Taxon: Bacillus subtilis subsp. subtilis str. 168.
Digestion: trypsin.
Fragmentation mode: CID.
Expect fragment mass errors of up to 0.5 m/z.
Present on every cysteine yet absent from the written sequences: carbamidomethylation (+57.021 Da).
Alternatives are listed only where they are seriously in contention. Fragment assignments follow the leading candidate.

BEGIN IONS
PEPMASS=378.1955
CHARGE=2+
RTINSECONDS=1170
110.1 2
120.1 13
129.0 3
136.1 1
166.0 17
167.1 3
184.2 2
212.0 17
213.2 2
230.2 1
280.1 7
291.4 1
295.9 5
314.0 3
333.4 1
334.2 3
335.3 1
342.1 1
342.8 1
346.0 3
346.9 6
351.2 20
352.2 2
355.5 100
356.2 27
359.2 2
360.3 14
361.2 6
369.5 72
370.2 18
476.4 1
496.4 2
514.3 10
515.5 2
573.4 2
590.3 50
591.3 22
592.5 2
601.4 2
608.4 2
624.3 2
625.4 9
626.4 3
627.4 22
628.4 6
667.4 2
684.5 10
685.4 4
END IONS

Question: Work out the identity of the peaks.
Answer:
- 110.1: immonium H
- 120.1: immonium F
- 129.0: b2
- 166.0: y1
- 280.1: y2
- 351.2: a4
- 359.2: y3-H2O
- 360.3: y3-NH3
- 369.5: p-H2O++
- 514.3: y4
- 515.5: y4 13C
- 590.3: b6
- 591.3: b6 13C
- 627.4: y5
- 628.4: y5 13C
- 667.4: y6-NH3
- 684.5: y6
- 685.4: y6 13C

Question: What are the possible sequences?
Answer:
1. AGIHPNF 95%

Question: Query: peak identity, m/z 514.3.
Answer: You are looking at y4 at m/z 514.3, which corresponds to the last 4 residues (HPNF), charge 1+.